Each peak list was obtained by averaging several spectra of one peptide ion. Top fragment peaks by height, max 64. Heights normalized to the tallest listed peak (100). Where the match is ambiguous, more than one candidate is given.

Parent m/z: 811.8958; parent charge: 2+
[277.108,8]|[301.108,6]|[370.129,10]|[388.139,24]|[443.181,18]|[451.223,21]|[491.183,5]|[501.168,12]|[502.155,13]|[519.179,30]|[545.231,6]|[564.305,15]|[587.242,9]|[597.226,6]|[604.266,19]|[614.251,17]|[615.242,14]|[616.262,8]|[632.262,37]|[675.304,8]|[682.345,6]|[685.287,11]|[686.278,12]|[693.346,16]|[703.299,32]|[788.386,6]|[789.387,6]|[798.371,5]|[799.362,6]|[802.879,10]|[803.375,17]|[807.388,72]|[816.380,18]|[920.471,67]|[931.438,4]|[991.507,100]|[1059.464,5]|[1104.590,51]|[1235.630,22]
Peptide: SN(deam)GQMLAINEIFER
Posterior probability: 98%
Modified residues: deamidation on N2 | Molecular formula: C69H111N19O24S | Explained intensity: 92% | Bonds covered: 9 of 13
Peak assignments: y3 451.223; y4 564.305; y5 693.346; y6 807.388; y7 920.471; y8 991.507; y9 1104.590; y10 1235.630; y11²⁺ 682.345; b4 388.139; b5 519.179; b6 632.262; b7 703.299; b8 816.380; b10 1059.464; b4-H2O 370.129; b5-H2O 501.168; b5-NH3 502.155; b6-H2O 614.251; b6-NH3 615.242; b7-H2O 685.287; b7-NH3 686.278; b8-H2O 798.371; b8-NH3 799.362; a5 491.183; a6 604.266; a7 675.304; a8 788.386; parent-H2O²⁺ 802.879; parent-NH3²⁺ 803.375; int N(deam)GQ 301.108; a8 13C 789.387

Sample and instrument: The sample is from Zea mays. Fragmentation method: CID.